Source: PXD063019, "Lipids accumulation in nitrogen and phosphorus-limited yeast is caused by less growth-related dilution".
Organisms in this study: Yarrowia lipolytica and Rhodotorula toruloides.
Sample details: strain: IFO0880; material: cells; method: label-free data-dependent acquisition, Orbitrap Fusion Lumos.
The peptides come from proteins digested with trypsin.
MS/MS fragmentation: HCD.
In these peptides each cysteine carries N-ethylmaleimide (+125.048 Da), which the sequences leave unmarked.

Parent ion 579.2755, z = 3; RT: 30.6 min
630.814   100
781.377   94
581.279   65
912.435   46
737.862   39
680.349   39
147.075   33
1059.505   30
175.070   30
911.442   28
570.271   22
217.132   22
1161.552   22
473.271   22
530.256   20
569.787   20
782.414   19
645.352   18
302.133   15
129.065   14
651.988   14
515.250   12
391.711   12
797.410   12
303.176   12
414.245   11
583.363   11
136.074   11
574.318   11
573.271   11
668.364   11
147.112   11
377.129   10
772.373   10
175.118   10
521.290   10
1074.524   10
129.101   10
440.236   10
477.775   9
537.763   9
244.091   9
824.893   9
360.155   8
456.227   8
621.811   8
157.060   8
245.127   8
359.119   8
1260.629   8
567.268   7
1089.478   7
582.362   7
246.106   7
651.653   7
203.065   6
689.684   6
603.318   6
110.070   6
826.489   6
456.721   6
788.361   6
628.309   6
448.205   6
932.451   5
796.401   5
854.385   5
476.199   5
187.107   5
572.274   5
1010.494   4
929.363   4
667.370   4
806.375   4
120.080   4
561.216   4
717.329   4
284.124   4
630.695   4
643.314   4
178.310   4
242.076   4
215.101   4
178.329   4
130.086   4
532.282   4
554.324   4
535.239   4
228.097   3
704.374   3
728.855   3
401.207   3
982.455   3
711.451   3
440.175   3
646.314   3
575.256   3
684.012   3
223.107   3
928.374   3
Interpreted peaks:
147.112 → y1
473.271 → y5
574.318 → y6
645.352 → y7
782.414 → y8
391.711 → y8²⁺
456.227 → y9²⁺
1074.524 → y10
537.763 → y10²⁺
1161.552 → y11
581.279 → y11²⁺
1260.629 → y12
630.814 → y12²⁺
680.349 → y13²⁺
737.862 → y14²⁺
781.377 → y15²⁺
824.893 → y16²⁺
175.070 → b2
377.129 → b4
476.199 → b5
129.101 → y1-H2O
130.086 → y1-NH3
572.274 → y11-H2O²⁺
621.811 → y12-H2O²⁺
728.855 → y14-H2O²⁺
772.373 → y15-H2O²⁺
157.060 → b2-H2O
244.091 → b3-H2O
359.119 → b4-H2O
147.075 → a2
448.205 → a5
573.271 → precursor-H2O³⁺
187.107 → VS internal
203.065 → SD internal
215.101 → DV internal
284.124 → SDV-H2O internal
302.133 → SDV internal
110.070 → imm. H
136.074 → imm. Y
Ranking:
  SSSDVVSYEHATPGTAK (99%)
Elemental formula: C73H114N20O29
Theoretical neutral mass: 1734.8061 Da
Error: -0.8 ppm
Matched intensity: 58%
Backbone bonds with an ion: 13 of 16
Order taken from the database: P13-A16